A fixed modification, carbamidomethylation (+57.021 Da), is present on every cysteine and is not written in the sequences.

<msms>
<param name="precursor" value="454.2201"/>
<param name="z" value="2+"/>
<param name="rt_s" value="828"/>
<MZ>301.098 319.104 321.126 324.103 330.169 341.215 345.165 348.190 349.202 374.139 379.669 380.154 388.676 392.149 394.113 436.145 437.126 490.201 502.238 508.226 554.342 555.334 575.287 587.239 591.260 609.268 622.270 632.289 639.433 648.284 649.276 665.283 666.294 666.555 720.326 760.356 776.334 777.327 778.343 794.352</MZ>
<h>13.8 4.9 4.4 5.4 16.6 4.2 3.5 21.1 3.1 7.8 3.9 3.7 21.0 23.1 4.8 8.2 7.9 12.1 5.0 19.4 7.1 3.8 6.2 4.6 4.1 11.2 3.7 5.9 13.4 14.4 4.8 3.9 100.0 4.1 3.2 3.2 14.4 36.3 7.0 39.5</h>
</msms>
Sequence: IQGTCYR[+10.0083] (almost certain)
Molecular formula: C31[13C]6H60N8[15N]4O12S | Matched intensity: 60% | Backbone bonds with an ion: 5 of 6 | From protein: Beta-defensin 1 (DEFB1, P60022) | Taxon: Homo sapiens | Observed mass: 906.426 Da
Annotated peaks: 324.103 int. CY, 348.190 y2, 388.676 y6-H2O^2, 508.226 y3, 591.260 y4-H2O, 609.268 y4, 648.284 y5-H2O, 649.276 y5-NH3, 666.294 y5, 776.334 y6-H2O, 777.327 y6-NH3, 794.352 y6

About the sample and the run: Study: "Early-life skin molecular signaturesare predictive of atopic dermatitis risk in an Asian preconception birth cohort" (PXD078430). The sample was sourced from Homo sapiens. Experimental condition: material: skin tape strip (antecubital fossa); time: month 3. Digest: trypsin. Precursors were fragmented using HCD; instrument: Orbitrap Eclipse.